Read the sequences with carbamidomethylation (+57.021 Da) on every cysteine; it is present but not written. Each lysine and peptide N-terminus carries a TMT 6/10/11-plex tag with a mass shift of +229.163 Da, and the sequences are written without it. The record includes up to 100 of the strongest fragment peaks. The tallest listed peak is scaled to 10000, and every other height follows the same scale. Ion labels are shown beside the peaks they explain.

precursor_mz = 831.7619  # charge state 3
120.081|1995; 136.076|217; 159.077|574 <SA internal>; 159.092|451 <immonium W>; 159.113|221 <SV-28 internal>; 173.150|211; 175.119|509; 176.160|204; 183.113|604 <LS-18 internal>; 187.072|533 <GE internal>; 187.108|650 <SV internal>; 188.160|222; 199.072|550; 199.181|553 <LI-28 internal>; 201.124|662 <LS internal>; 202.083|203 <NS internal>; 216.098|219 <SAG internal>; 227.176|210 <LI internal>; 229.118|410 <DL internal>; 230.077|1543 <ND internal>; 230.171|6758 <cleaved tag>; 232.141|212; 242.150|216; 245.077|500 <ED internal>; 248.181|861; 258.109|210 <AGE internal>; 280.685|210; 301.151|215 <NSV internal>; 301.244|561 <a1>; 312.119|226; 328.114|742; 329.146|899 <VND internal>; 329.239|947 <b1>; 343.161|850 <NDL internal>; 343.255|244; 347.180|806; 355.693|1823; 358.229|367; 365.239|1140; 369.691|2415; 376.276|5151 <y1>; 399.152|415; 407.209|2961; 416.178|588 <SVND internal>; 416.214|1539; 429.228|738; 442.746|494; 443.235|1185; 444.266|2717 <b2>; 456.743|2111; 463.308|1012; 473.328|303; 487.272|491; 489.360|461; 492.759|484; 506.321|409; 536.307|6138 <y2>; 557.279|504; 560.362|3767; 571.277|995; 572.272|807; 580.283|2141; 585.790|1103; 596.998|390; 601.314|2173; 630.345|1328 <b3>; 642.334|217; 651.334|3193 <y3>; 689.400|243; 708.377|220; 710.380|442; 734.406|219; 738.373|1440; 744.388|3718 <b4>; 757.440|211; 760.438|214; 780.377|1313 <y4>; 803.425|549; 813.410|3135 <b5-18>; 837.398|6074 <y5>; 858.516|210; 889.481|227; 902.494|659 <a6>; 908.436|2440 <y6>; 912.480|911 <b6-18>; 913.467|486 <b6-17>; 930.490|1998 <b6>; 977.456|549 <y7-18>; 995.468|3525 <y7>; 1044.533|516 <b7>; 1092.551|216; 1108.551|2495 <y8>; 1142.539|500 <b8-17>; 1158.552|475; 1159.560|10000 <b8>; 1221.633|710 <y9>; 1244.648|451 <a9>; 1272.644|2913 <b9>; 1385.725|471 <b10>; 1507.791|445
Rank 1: VDWNSVNDLILSAGEDCK
Match probability: 99%
Modifications: only the fixed ones | Formula: C102[13C]8H175N25[15N]2O36S | Precursor mass error: +0.6 ppm | Share of listed intensity explained: 65% | Backbone bonds with an ion: 16 of 17 | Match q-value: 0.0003 | Order taken from the database: S5-V6

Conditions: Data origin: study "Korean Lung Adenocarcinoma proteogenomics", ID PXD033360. The sample material stems from Homo sapiens. The digestion used trypsin. Spectra from Q Exactive, fragmentation method HCD.